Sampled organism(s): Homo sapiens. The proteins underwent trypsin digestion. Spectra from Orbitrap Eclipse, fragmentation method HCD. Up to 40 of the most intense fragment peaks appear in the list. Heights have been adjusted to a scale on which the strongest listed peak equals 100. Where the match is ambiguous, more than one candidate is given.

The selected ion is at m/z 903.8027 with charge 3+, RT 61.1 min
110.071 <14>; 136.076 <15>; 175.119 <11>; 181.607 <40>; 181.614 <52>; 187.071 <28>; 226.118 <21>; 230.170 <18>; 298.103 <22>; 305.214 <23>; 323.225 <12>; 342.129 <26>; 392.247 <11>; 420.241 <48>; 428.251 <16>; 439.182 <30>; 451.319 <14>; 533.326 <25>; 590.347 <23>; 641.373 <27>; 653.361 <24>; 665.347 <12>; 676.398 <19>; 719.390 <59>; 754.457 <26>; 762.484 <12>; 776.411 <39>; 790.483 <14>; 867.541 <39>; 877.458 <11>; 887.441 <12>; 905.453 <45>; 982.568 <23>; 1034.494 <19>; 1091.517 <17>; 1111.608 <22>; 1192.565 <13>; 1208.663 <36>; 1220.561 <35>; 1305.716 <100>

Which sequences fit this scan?
(tmtpro)-DLGEGEEGELAPPEDLLGRPQAL
Posterior probability: 99%

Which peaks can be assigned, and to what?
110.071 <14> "?"; 136.076 <15> "?"; 175.119 <11> "?"; 181.607 <40> "?"; 181.614 <52> "?"; 187.071 <28> "int GE"; 226.118 <21> "int PQ"; 230.170 <18> "?"; 298.103 <22> "?"; 305.214 <23> "cleaved tag"; 323.225 <12> "?"; 342.129 <26> "int PED"; 392.247 <11> "a1"; 420.241 <48> "b1"; 428.251 <16> "y4"; 439.182 <30> "int PPED"; 451.319 <14> "?"; 533.326 <25> "b2"; 590.347 <23> "b3"; 641.373 <27> "y6"; 653.361 <24> "y12^2"; 665.347 <12> "int PPEDLL"; 676.398 <19> "?"; 719.390 <59> "b4"; 754.457 <26> "y7"; 762.484 <12> "?"; 776.411 <39> "b5"; 790.483 <14> "?"; 867.541 <39> "y8"; 877.458 <11> "a6"; 887.441 <12> "b6-H2O"; 905.453 <45> "b6"; 982.568 <23> "y9"; 1034.494 <19> "b7"; 1091.517 <17> "b8"; 1111.608 <22> "y10"; 1192.565 <13> "a9"; 1208.663 <36> "y11"; 1220.561 <35> "b9"; 1305.716 <100> "y12"

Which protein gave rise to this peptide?
Reticulophagy regulator 2 (RETREG2, Q8NC44), residues 356 to 378.

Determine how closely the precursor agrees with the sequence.
The computed m/z is 903.8016; the error is therefore +1.2 ppm.

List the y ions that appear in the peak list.
y4, y6, y7, y8, y9, y10, y11 and y12.